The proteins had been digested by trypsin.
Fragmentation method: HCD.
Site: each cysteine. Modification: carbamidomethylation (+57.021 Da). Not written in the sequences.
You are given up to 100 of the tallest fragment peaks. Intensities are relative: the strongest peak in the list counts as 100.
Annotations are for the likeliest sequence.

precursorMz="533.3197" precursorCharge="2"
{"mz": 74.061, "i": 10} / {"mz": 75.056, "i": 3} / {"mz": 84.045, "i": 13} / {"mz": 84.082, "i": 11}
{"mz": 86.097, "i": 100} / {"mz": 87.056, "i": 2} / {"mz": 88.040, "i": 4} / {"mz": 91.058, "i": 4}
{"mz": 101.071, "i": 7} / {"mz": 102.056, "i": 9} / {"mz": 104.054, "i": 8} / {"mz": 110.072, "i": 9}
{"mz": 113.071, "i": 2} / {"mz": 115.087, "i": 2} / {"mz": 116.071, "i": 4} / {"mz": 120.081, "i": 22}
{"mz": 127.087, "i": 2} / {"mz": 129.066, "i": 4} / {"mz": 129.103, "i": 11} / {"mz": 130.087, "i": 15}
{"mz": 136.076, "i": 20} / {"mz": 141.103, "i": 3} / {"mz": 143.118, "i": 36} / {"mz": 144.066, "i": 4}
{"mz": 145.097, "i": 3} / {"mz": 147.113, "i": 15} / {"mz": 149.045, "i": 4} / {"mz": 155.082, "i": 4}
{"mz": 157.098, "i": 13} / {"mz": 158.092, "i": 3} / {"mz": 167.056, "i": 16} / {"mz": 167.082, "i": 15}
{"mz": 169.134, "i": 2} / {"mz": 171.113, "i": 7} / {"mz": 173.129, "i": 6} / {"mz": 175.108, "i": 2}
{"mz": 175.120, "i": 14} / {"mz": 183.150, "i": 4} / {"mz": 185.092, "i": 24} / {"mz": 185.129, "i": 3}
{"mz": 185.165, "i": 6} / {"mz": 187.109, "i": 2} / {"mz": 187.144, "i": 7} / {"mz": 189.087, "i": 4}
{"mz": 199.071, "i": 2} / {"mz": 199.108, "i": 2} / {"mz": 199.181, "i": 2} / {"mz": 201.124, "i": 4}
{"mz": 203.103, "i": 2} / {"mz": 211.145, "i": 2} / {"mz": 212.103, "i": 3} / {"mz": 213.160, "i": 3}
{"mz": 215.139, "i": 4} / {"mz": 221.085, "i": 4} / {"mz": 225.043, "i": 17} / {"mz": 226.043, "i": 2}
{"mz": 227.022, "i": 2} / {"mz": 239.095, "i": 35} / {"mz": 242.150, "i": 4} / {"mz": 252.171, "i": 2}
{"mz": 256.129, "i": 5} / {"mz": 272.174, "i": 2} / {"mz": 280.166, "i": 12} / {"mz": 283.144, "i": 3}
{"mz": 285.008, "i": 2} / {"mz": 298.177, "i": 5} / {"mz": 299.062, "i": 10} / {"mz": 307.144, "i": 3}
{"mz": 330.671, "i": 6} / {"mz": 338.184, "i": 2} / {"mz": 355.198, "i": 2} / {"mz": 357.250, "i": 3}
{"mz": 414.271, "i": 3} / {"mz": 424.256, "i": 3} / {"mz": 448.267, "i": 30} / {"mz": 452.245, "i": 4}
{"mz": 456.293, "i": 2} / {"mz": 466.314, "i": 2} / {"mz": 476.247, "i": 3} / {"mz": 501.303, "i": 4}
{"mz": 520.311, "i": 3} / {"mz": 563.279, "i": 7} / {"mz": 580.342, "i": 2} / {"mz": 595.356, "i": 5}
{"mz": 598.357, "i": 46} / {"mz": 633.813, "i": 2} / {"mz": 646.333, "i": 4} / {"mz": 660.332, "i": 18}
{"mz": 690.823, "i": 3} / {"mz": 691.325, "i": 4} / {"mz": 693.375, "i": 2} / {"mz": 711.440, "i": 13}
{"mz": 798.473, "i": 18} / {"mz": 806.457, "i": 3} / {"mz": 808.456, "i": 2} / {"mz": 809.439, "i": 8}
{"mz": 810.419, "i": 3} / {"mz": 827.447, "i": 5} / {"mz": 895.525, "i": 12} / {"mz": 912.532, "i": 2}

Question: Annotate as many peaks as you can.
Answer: y1 147.113; y3 357.250; y4 414.271; y5 501.303; y6 598.357; y7 711.440; y8 798.473; y9 895.525; y9 2+ 448.267; b2 171.113; b4 355.198; y1-H2O 129.103; y1-NH3 130.087; y5-H2O 2+ 242.150; y6-H2O 580.342; a2 143.118; internal-IPS-H2O 280.166; internal-IPS 298.177; immonium K-NH3 84.082; immonium L/I 86.097

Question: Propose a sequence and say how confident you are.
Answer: GIPSLPSGPIK
Reliability: high

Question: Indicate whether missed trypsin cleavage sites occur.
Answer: Count: 0.

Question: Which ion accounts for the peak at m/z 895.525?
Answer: m/z 895.525 represents y9, namely the last 9 residues (PSLPSGPIK), charge 1+.

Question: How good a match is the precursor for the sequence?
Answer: Referenced to the computed m/z of 533.3188, the error is +1.7 ppm.